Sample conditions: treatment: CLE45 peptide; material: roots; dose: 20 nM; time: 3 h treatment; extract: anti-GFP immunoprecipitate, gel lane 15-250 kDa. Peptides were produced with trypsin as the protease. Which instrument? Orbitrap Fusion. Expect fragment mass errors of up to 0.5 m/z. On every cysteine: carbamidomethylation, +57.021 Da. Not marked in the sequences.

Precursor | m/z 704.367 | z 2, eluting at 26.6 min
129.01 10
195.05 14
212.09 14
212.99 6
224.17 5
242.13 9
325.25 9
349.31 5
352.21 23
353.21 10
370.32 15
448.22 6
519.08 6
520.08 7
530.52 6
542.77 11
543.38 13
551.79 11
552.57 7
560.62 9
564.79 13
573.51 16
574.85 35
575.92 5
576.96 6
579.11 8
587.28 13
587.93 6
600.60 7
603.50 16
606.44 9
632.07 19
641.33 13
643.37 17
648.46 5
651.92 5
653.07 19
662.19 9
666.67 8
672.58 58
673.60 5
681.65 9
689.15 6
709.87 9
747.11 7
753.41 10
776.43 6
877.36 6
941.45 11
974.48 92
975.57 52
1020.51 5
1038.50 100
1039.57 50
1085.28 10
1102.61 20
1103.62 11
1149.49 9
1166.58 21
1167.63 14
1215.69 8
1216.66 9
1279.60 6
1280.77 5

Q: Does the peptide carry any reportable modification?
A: Yes. To report: oxidation on M9.

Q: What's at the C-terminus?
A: Arginine, symbol R.

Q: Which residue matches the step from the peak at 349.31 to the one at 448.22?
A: Gap: 98.91 | Match: valine (V) | Residue mass: 99.07

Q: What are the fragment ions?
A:
349.31 → y3
448.22 → y4
753.41 → y7
941.45 → y9
1038.50 → y10
520.08 → y10 2+
1166.58 → y11
1279.60 → y12
242.13 → b2
370.32 → b3
530.52 → b10 2+
648.46 → y6-H2O
1020.51 → y10-H2O
1149.49 → y11-NH3
574.85 → y11-H2O 2+
224.17 → b2-H2O
352.21 → b3-H2O
1215.69 → b12-H2O
1216.66 → b12-NH3
1039.57 → y10 isotope
1167.63 → y11 isotope
1280.77 → y12 isotope

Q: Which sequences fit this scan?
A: KIQPTSSAM[Oxidation]VSSR [0.99]